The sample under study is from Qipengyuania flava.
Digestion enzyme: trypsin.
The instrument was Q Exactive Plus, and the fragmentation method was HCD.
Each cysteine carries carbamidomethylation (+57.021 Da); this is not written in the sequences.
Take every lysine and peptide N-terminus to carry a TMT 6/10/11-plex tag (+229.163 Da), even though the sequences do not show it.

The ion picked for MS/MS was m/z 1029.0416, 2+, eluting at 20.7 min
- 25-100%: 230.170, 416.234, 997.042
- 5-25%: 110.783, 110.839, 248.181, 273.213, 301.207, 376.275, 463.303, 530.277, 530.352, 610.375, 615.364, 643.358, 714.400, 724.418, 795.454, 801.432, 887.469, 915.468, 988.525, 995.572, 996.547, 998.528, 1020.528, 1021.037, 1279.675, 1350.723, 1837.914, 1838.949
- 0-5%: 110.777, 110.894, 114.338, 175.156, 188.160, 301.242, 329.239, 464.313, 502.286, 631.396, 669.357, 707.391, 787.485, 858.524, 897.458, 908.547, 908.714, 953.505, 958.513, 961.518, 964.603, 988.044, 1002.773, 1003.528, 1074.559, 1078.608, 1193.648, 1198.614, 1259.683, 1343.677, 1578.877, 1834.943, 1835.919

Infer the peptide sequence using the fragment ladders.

The 2+ precursor at m/z 1029.0416 corresponds to a neutral mass of 2056.069 Da.

Here is the y series, read from the C-terminus and starting from water plus a proton (19.018):
y1 376.275: +357.257 = K(+229.16)
y2 463.303: +87.028 = S
y3 610.375: +147.072 = F
y4 724.418: +114.043 = N
y5 795.454: +71.036 = A
y6 908.547: +113.093 = L/I
y7 995.572: +87.025 = S
y ion 1343.677: +348.105 = residues not identified by this step
Interval from the last y ion to the full peptide (MH+): 713.40 = residues not identified by this step

b-ion series, N-terminus onward, starting at 1.007 (a proton):
b1 301.207: +300.200 = A with the terminal +229.16
b2 416.234: +115.027 = D
b3 530.277: +114.043 = N
b4 643.358: +113.081 = L/I
b5 714.400: +71.042 = A
b6 801.432: +87.032 = S
b7 915.468: +114.036 = N

The complement of y 995.572 lies 147.04 from b 915.468: M(+15.99)

Answer: the peptide is ADNIASNM[Oxidation]SLANFSK, with calculated mass 2056.066 Da. Caveat: nothing in these steps tells L from I.

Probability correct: 99%
Peaks accounted for: 230.170 -> cleaved tag; 273.213 -> a1; 301.207 -> b1; 376.275 -> y1; 416.234 -> b2; 463.303 -> y2; 502.286 -> a3; 530.277 -> b3; 610.375 -> y3; 615.364 -> a4; 643.358 -> b4; 707.391 -> y4-NH3; 714.400 -> b5; 724.418 -> y4; 795.454 -> y5; 801.432 -> b6; 897.458 -> b7-H2O; 908.547 -> y6; 915.468 -> b7; 995.572 -> y7; 997.042 -> parent-CH4SO^2; 1020.528 -> parent-NH3^2; 1021.037 -> parent-NH3^2+i; 1078.608 -> y8-CH4SO; 1279.675 -> y10-CH4SO; 1343.677 -> y10; 1350.723 -> y11-CH4SO